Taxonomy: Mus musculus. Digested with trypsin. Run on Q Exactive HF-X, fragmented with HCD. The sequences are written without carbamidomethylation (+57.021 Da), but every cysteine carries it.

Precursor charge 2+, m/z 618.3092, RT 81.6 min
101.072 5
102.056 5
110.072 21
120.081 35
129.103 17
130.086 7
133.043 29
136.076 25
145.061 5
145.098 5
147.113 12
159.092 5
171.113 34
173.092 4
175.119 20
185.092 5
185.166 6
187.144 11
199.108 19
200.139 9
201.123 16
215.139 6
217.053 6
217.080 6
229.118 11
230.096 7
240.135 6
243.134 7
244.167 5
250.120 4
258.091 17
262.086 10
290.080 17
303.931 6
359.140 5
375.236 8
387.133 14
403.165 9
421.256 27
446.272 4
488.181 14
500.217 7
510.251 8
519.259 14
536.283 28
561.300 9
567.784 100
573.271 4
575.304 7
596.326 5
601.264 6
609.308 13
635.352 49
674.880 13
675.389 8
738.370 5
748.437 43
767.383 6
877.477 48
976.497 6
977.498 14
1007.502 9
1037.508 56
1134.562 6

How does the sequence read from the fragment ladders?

Taking the precursor at m/z 618.3092 with its charge of 2+, we get a neutral mass of 1234.604 Da.

y series (read from the C-terminus; start 19.018, water plus a proton):
y1 175.119: +156.101 = R
y3 421.256: +246.137 = possibly F + V (order not shown)
y4 536.283: +115.027 = D
y5 635.352: +99.069 = V
y6 748.437: +113.085 = L/I
y7 877.477: +129.040 = E
y8 1037.508: +160.031 = C(+57.02)
y9 1134.562: +97.054 = P
Delta mass, final y ion to intact peptide (MH+): 101.05 = T

b ladder, read from the N-terminal end, beginning with a proton (1.007):
b2 199.108: +198.101 = possibly P + T (order not shown)
b3 359.140: +160.032 = C(+57.02)
b4 488.181: +129.041 = E
b5 601.264: +113.083 = L/I

Combined: TPCELVD[gap 246.137]R. These steps give only the mass of each gap. I and L are not distinguished.

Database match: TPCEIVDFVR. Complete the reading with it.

The gap of 246.137 is FV, calculated 246.137.
Whole peptide: calculated 1234.602 Da, measured 1234.604.

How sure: 0.99
Peak assignments:
- 102.056: imm. E
- 120.081: imm. F
- 133.043: imm. C(cam)
- 171.113: a2+
- 175.119: y1+
- 199.108: b2+
- 215.139: int EI-CO
- 230.096: int PC-CO
- 243.134: int EI
- 258.091: int PC
- 262.086: int CE-CO
- 290.080: int CE
- 359.140: b3+
- 387.133: int PCE
- 403.165: int CEI
- 421.256: y3+
- 488.181: b4+
- 500.217: int PCEI
- 510.251: y8-H2O++
- 519.259: y8++
- 536.283: y4+
- 567.784: y9++
- 573.271: a5+
- 601.264: b5+
- 609.308: parent-H2O++
- 635.352: y5+
- 748.437: y6+
- 877.477: y7+
- 1037.508: y8+
- 1134.562: y9+